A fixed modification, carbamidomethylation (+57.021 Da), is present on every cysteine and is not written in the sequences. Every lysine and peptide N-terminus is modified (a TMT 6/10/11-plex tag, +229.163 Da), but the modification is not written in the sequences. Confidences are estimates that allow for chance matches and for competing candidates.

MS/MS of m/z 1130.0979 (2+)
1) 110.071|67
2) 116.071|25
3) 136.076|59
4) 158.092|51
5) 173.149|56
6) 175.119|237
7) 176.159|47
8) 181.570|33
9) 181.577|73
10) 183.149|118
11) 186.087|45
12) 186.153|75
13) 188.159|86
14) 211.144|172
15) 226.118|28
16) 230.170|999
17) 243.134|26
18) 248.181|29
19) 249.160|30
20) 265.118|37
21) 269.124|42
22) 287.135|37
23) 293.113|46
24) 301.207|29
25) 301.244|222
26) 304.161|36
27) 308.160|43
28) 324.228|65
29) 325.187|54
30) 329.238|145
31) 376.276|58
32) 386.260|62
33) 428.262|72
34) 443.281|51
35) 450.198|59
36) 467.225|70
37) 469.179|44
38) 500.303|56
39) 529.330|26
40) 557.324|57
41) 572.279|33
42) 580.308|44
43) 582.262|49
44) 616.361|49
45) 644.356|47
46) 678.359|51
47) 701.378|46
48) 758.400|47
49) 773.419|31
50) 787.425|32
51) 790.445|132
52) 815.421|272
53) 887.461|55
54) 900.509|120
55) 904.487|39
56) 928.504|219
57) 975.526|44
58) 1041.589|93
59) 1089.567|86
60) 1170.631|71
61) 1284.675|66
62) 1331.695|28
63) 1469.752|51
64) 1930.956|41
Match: VGGGGSGGGLLENANPLIYER
Confidence: confident, 99%
Formula: C95[13C]4H160N27[15N]O32
Error: -2.0 ppm
Share of listed intensity explained: 82%
Bond coverage: 19 of 20
Neutral mass: 2258.181 Da
Residues whose order the peaks leave open: P16-L17
Explained peaks:
mz,ion
136.08,imm(Y)
158.09,y1-NH3
175.12,y1
183.15,internal-PL-CO
186.09,internal-NA
211.14,internal-PL
230.17,cleaved tag
243.13,internal-LE
265.12,internal-YE-CO
287.14,y2-NH3
293.11,internal-YE
301.24,a1
304.16,y2
324.23,internal-PLI
325.19,internal-NPL
329.24,b1
386.26,b2
443.28,b3
450.20,y3-NH3
467.23,y3
500.30,b4
529.33,a5
557.32,b5
580.31,y4
616.36,a6
644.36,b6
701.38,b7
758.40,b8
773.42,y6-NH3
787.43,a9
790.45,y6
815.42,b9
887.46,y7-NH3
900.51,a10
904.49,y7
928.50,b10
975.53,y8
1041.59,b11
1089.57,y9
1170.63,b12
1284.68,b13
1331.70,y11
1469.75,b15
1930.96,y20

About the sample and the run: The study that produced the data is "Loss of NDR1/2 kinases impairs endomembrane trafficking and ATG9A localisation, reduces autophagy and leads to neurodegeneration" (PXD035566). Biological source: Mus musculus. Recorded for this sample: strain: C57BL/6J background; material: hippocampus; time: postnatal day 20; extract: total proteome (phospho-enrichment flow-through), high-pH reversed-phase fraction; tmt mix: 5 control and 5 Ndr1/2 double knockout hippocampi; fraction: high-pH fraction 4. Digested with trypsin. Fragment spectra were generated by HCD and measured on Orbitrap Eclipse.